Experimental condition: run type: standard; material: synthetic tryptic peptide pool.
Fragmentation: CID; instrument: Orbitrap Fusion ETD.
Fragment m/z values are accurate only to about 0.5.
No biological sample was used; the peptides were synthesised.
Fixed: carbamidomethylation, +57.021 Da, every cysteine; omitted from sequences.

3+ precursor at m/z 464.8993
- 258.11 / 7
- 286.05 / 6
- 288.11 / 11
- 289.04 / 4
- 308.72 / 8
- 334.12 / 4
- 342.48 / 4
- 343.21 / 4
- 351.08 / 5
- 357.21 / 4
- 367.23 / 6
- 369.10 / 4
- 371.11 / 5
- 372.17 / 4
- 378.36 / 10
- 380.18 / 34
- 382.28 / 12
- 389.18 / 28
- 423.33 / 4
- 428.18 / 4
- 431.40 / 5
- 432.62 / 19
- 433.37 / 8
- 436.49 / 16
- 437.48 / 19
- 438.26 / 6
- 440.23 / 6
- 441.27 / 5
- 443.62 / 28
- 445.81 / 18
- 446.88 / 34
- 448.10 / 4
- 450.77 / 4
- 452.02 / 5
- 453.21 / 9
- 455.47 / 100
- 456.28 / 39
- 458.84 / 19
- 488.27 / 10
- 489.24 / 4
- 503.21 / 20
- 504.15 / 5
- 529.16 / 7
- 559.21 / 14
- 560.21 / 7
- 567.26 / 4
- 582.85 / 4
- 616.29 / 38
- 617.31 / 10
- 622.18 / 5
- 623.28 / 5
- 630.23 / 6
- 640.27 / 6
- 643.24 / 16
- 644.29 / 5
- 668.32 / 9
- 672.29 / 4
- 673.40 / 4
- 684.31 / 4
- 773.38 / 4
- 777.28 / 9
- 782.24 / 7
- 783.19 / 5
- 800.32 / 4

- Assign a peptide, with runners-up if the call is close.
  IHYDTM[Oxidation]IENLK
Confidence: near certain, 99%

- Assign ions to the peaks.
  b6-H2O++ = 380.18, y6++ = 382.28, b6++ = 389.18, y7++ = 432.62, b7++ = 445.81, p-H2O+++ = 458.84, y4+ = 503.21, y4+ iso1 = 504.15, b4+ = 529.16, y5+ = 616.29, y5+ iso1 = 617.31, b5+ = 630.23, y10++ = 640.27, b6+ = 777.28

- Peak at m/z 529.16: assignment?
  m/z: 529.16 | Ion: b4+ | Description: the first 4 residues (IHYD), charge 1+

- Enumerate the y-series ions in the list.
  y4, y5, y6, y7 and y10.

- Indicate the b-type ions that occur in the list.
  b4, b5, b6 and b7.